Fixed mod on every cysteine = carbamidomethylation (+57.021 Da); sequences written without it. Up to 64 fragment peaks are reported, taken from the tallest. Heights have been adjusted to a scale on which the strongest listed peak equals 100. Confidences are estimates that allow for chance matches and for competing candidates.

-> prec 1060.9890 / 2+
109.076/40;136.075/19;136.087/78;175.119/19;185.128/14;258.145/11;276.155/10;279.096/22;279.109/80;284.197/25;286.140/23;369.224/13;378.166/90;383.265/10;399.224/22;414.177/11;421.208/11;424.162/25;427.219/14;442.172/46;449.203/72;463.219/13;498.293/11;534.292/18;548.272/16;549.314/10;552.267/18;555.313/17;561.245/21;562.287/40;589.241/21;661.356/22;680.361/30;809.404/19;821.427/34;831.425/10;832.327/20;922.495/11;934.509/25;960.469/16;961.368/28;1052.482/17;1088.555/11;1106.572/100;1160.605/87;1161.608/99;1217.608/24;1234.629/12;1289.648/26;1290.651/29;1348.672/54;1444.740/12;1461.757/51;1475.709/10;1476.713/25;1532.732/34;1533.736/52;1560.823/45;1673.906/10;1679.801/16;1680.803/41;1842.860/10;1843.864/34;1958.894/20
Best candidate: (+26)-HDYFGGEEPEIGTNGFGLR
Confidence: 80%
Ion assignments:
109.076/40 ?;136.075/19 immonium Y;136.087/78 a1;175.119/19 y1;185.128/14 ?;258.145/11 ?;276.155/10 ?;279.096/22 ?;279.109/80 b2;284.197/25 ?;286.140/23 ?;369.224/13 ?;378.166/90 ?;383.265/10 ?;399.224/22 ?;414.177/11 a3;421.208/11 ?;424.162/25 b3-H2O;427.219/14 ?;442.172/46 b3;449.203/72 ?;463.219/13 ?;498.293/11 ?;534.292/18 ?;548.272/16 ?;549.314/10 y5;552.267/18 ?;555.313/17 ?;561.245/21 a4;562.287/40 ?;589.241/21 b4;661.356/22 ?;680.361/30 ?;809.404/19 ?;821.427/34 y8;831.425/10 ?;832.327/20 b7;922.495/11 ?;934.509/25 y9;960.469/16 ?;961.368/28 b8;1052.482/17 p-NH3^2;1088.555/11 ?;1106.572/100 ?;1160.605/87 y11;1161.608/99 y11+i;1217.608/24 ?;1234.629/12 ?;1289.648/26 y12;1290.651/29 y12+i;1348.672/54 ?;1444.740/12 ?;1461.757/51 ?;1475.709/10 y14;1476.713/25 ?;1532.732/34 y15;1533.736/52 y15+i;1560.823/45 ?;1673.906/10 ?;1679.801/16 y16;1680.803/41 ?;1842.860/10 y17;1843.864/34 ?;1958.894/20 ?

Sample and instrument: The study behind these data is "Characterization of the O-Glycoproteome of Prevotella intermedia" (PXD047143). The sample was taken from Prevotella intermedia ATCC 25611 = DSM 20706. Conditions of this sample: strain: ATCC 25611. Protein digestion was performed with trypsin. The instrument in this experiment was Orbitrap Fusion Lumos.